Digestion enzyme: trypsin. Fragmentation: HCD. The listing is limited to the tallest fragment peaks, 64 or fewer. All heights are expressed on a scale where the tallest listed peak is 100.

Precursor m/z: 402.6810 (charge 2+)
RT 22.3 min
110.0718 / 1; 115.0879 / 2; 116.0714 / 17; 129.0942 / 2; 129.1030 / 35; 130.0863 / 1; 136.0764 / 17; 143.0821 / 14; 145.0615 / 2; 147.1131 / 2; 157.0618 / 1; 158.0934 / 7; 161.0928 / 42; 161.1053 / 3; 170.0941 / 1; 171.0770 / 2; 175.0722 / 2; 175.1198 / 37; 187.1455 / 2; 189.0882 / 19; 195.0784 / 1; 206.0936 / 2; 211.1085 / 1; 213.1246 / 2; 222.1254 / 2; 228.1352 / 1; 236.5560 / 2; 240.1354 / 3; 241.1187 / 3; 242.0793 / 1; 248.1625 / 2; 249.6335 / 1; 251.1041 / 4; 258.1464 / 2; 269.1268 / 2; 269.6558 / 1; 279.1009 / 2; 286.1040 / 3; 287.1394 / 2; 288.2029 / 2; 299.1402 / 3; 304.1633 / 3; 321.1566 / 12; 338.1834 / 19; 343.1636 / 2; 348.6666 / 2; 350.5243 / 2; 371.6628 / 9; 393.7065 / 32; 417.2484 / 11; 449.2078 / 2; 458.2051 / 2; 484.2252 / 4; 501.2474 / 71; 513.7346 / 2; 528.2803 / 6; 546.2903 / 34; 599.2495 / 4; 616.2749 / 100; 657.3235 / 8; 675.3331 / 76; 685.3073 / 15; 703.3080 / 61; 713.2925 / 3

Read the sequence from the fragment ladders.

Precursor (2+) at m/z 402.6810: neutral mass 803.347 Da.

y series, read from the C-terminus, starting from water plus a proton (19.018):
y1 175.1198: +156.1020 = R
y2 338.1834: +163.0636 = Y
y3 501.2474: +163.0640 = Y
y4 616.2749: +115.0275 = D
y5 703.3080: +87.0331 = S
Interval from the last y ion to the full peptide (MH+): 101.05 = T

The matched peptide is TSDYYR, calculated mass 803.345 Da.

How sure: very strong
Identified fragments: 136.0764: immonium Y; 158.0934: y1-NH3; 161.0928: a2; 171.0770: b2-H2O; 175.1198: y1; 189.0882: b2; 251.1041: internal DY-CO; 279.1009: internal DY; 286.1040: b3-H2O; 321.1566: y2-NH3; 338.1834: y2; 484.2252: y3-NH3; 501.2474: y3; 599.2495: y4-NH3; 616.2749: y4; 703.3080: y5